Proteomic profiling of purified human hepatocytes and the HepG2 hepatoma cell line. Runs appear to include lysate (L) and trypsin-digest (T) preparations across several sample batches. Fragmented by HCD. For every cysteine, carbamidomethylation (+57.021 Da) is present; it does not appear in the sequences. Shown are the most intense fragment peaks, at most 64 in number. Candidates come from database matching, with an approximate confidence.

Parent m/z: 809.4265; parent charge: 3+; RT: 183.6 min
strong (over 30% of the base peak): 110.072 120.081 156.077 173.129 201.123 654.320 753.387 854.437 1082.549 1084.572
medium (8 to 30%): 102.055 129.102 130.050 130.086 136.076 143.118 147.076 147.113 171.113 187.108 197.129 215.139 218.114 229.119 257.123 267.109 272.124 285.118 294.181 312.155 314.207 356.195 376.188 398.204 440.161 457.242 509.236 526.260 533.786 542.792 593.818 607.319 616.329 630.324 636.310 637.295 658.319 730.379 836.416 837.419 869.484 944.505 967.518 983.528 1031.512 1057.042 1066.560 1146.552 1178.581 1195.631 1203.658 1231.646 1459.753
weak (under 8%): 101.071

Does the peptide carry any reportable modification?
Modifications to report: none.

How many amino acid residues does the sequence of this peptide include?
Length: 21 residues.

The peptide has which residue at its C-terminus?
That is histidine (H).

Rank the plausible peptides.
SLIGVRNENTFLDLTVQQIEH
Est. probability: 99%

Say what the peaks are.
120.081 [imm(F)]; 173.129 [a2+]; 201.123 [b2+]; 854.437 [y7+]; 1082.549 [y9+]; 110.072 [imm(H)]; 753.387 [y6+]; 1084.572 [b10+]; 156.077 [y1+]; 654.320 [y5+]; 143.118 [int(IG-CO)]; 542.792 [b10++]; 637.295 [y5-NH3+]; 1231.646 [b11+]; 267.109 [y2-H2O+]; 533.786 [b10-H2O++]; 398.204 [y3+]; 285.118 [y2+]; 967.518 [y8+]; 526.260 [y4+]; 1066.560 [b10-H2O+]; 1459.753 [b13+]; 1195.631 [y10+]; 607.319 [b11-H2O++]; 983.528 [b9+]; 215.139 [int(LT)]; 509.236 [y4-NH3+]; 837.419 [y7-NH3+]; 636.310 [y5-H2O+]; 730.379 [b13++]; 171.113 [int(IG)]; 376.188 [int(FLD)]; 457.242 [int(TVQQ)]; 102.055 [imm(E)]; 229.119 [int(LD)]; 869.484 [b8+]; 616.329 [b11++]; 314.207 [b3+]; 257.123 [int(QQ)]; 1057.042 [y18++]; 197.129 [int(LT-H2O)]; 356.195 [int(VQQ)]; 101.071 [imm(Q)]

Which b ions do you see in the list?
b2, b3, b8, b9, b10, b11 and b13.